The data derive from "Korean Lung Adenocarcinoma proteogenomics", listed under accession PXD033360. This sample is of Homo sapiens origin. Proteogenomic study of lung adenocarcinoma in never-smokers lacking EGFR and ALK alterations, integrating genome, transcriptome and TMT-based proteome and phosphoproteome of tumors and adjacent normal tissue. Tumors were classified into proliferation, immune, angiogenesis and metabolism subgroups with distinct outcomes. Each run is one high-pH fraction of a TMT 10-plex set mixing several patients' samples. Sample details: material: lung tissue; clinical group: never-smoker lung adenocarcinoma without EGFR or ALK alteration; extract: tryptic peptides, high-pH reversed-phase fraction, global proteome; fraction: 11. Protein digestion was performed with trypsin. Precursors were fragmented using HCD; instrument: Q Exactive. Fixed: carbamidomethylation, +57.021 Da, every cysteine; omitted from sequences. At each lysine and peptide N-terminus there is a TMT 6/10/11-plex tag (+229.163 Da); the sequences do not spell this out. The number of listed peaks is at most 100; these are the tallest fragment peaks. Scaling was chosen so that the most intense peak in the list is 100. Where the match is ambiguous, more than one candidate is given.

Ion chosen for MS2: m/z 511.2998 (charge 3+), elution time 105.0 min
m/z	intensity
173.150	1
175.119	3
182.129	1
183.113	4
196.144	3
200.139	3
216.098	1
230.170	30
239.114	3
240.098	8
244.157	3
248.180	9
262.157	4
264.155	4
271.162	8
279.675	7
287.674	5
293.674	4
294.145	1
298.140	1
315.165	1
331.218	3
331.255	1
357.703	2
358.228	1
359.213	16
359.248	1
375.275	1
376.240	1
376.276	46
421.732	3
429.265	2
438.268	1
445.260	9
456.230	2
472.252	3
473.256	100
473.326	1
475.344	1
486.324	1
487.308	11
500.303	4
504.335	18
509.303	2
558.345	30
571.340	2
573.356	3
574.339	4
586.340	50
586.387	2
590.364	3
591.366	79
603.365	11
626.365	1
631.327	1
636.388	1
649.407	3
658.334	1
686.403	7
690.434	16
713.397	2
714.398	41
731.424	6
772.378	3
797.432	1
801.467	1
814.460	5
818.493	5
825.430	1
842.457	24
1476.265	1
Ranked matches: {"ENIQQVSQK": "firm"}
Mods: only the fixed ones
Chemical formula: C60[13C]8H116N16[15N]2O21
Bond coverage: 8 of 8
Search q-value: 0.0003
Source protein: Oxidation resistance protein 1 (OXR1, Q8N573)
Residues: 520-528
Precursor neutral mass: 1530.878 Da
Order not fixed by the main ion series: none
Peaks accounted for: 216.10 -> int SQ | 230.17 -> intact tag | 244.16 -> y2-NH3++ | 287.67 -> y3-NH3++ | 315.17 -> int QVS | 331.22 -> a1 | 359.21 -> b1 | 359.25 -> y1-NH3 | 376.28 -> y1 | 445.26 -> a2 | 456.23 -> b2-NH3 | 473.26 -> b2 | 486.32 -> y2-H2O | 487.31 -> y2-NH3 | 504.34 -> y2 | 558.35 -> a3 | 573.36 -> y3-H2O | 574.34 -> y3-NH3 | 586.34 -> b3 | 591.37 -> y3 | 686.40 -> a4 | 690.43 -> y4 | 714.40 -> b4 | 801.47 -> y5-NH3 | 814.46 -> a5 | 818.49 -> y5 | 825.43 -> b5-NH3 | 842.46 -> b5